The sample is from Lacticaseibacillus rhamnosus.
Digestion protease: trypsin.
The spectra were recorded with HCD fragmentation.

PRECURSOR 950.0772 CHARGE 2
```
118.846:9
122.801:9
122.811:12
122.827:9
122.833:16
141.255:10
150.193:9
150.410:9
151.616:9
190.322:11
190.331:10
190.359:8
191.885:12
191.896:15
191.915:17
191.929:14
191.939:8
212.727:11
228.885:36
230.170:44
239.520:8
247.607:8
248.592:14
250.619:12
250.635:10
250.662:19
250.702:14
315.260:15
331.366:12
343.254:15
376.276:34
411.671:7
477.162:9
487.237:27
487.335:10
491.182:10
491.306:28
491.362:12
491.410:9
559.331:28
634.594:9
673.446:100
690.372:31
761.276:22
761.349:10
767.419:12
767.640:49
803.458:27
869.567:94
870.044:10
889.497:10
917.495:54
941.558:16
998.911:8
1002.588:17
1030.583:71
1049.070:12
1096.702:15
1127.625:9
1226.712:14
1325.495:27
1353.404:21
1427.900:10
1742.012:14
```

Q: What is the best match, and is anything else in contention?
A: (+229.16)-ISEMLNIPVPSIK(+229.16) (confident, 99%)

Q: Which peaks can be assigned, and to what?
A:
intact tag 230.170
a1 315.260
b1 343.254
y1 376.276
b3 559.331
y4 673.446
b4 690.372
b5 803.458
y6 869.567
b6 917.495
precursor-17^2 941.558
a7 1002.588
b7 1030.583
y8 1096.702
b8 1127.625
b9 1226.712

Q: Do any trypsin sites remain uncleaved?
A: Missed cleavages: none.

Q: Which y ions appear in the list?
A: y1, y4, y6 and y8.